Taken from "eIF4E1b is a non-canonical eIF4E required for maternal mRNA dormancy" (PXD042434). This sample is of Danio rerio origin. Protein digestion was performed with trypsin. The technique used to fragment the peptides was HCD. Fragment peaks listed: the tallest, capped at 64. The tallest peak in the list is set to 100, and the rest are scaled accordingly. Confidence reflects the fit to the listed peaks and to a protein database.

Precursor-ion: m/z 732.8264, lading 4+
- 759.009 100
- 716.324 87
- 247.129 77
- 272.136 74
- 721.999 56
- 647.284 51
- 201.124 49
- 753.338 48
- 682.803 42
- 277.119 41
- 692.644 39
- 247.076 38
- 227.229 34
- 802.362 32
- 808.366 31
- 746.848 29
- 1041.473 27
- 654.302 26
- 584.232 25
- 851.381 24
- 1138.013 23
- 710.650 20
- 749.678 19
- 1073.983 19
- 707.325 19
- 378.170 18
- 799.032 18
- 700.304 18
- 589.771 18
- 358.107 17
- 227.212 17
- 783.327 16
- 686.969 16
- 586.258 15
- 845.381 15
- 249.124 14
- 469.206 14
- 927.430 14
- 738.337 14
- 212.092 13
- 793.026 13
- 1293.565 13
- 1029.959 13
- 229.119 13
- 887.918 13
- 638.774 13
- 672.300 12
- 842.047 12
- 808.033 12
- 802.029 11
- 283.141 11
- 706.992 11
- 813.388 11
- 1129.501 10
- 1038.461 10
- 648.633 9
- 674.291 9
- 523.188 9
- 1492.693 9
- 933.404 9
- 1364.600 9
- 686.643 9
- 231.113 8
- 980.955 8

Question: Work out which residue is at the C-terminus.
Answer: Leucine or isoleucine, symbol L/I.

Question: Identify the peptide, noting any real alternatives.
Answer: {"RN(deam)EANNINNHDAKPGQGEDAQFEMDI": "fairly confident", "RNEAN(deam)NINNHDAKPGQGEDAQFEMDI": "doubtful"}
The peaks do not settle the modification site.

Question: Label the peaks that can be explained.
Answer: 229.119 (y2-H2O+), 247.076 (internal MD), 247.129 (y2+), 249.124 (internal FE-CO), 272.136 (b2+), 277.119 (internal FE), 283.141 (internal PGQ), 378.170 (y3+), 469.206 (internal PGQGE), 523.188 (internal FEMD), 584.232 (internal PGQGED), 586.258 (b5+), 589.771 (b10++), 638.774 (b11-NH3++), 647.284 (b11++), 654.302 (b18+++), 674.291 (b12-NH3++), 682.803 (b12++), 692.644 (b19+++), 700.304 (b6+), 716.324 (b20+++), 738.337 (b13-NH3++), 746.848 (b13++), 759.009 (b21+++), 808.033 (b22+++), 808.366 (b22+++ iso1), 813.388 (b7+), 887.918 (b16++), 927.430 (b8+), 980.955 (b18++), 1029.959 (b19-NH3++), 1038.461 (b19++), 1041.473 (b9+), 1073.983 (b20++), 1129.501 (b21-NH3++), 1138.013 (b21++), 1293.565 (b11+), 1364.600 (b12+), 1492.693 (b13+)

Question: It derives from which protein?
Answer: Eukaryotic translation initiation factor 4E-binding protein 2 (eif4ebp2, Q6NYL2), residues 88 to 113.

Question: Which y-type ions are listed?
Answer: y2 and y3.